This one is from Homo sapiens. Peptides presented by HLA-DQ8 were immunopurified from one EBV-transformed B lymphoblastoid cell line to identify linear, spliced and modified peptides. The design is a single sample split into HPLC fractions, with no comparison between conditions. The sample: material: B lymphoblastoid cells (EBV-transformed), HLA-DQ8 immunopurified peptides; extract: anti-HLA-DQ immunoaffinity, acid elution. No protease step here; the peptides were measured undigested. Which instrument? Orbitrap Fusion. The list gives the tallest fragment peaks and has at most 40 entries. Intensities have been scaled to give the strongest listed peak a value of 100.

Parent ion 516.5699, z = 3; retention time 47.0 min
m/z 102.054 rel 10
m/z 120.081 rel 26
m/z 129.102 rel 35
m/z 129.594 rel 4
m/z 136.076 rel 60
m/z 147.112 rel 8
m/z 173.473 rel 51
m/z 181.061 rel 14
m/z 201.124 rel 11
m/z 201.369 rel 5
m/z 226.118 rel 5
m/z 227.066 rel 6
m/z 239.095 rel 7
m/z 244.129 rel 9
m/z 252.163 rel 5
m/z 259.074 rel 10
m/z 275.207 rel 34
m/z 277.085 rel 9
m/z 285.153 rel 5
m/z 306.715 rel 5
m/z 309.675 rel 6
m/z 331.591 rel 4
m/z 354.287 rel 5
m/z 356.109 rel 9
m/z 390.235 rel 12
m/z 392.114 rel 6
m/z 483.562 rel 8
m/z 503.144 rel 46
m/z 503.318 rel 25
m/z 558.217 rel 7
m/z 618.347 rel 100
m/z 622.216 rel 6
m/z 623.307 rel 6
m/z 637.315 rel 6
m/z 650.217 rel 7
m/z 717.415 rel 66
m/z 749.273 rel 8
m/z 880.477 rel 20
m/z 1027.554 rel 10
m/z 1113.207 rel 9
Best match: EDEM(+15.99)FYVDLDKK
Estimated confidence: confident, 99%
Mods: oxidation on M4 | Calculated monoisotopic mass: 1546.6861 Da | Cleavages seen: 8 of 11 | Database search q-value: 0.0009 | Species: Homo sapiens | Precursor neutral mass: 1546.688 Da | Stretches of unproven order: E1-M4
Peak identities:
102.054  a1+
120.081  imm. F
129.102  y1-H2O+
129.594  y2-NH3++
136.076  imm. Y
147.112  y1+
227.066  b2-H2O+
244.129  int DK
252.163  y4++
259.074  int EM(+15.99)-H2O
275.207  y2+
277.085  int EM(+15.99)
309.675  y5++
356.109  b3-H2O+
390.235  y3+
392.114  int DEM(+15.99)
503.144  b4-H2O+
503.318  y4+
618.347  y5+
650.217  b5-H2O+
717.415  y6+
880.477  y7+
1027.554  y8+